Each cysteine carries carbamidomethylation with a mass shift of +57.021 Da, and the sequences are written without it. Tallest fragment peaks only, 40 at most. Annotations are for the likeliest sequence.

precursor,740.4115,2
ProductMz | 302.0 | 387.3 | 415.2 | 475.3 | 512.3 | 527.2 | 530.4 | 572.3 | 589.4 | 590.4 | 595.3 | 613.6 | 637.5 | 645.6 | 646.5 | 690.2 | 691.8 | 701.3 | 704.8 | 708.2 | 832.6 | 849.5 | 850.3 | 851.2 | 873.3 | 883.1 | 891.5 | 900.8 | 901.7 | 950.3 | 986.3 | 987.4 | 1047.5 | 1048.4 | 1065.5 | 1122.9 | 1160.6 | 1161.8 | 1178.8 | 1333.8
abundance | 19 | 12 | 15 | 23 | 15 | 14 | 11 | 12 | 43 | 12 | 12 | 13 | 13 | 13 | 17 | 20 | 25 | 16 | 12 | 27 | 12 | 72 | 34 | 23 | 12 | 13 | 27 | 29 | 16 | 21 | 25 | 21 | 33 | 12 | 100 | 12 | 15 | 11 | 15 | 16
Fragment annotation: y4 475.3; y5 +N 589.4; y7 +LF 849.5; y8 +T 950.3; y9 +D 1065.5; y10 +I 1178.8; y11 2+ +L 646.5; b3 +STL 302.0; b4 +I 415.2; b5 +D 530.4; b8 +TLF 891.5; b12 1333.8; y5-NH3 572.3; y10-H2O 1160.6; y11-H2O 2+ 637.5; b5-H2O 512.3; a4 387.3; y5 M+1 590.4; y10-H2O M+1 1161.8
ID: STLIDTLFNTNLK
Chance of being right: 0.99
Mods: none | Elemental formula: C66H110N16O22 | Monoisotopic mass: 1478.7981 Da | Precursor error: +7.0 ppm | Share of listed intensity explained: 54% | Backbone bonds with an ion: 8 of 12 | Organism: Homo sapiens | Neutral mass: 1478.808 Da

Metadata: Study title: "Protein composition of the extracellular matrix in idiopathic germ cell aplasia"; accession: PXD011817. Taxon: Homo sapiens. The sample: material: testis decellularized extracellular matrix; clinical group: idiopathic non-obstructive azoospermia; extract: urea/thiourea/CHAPS/Zwittergent solubilized ECM proteins, tryptic FASP digest. Proteins were proteolysed with trypsin. Measured on LTQ Orbitrap. Fragment masses are of low resolution, good to about 0.5 m/z.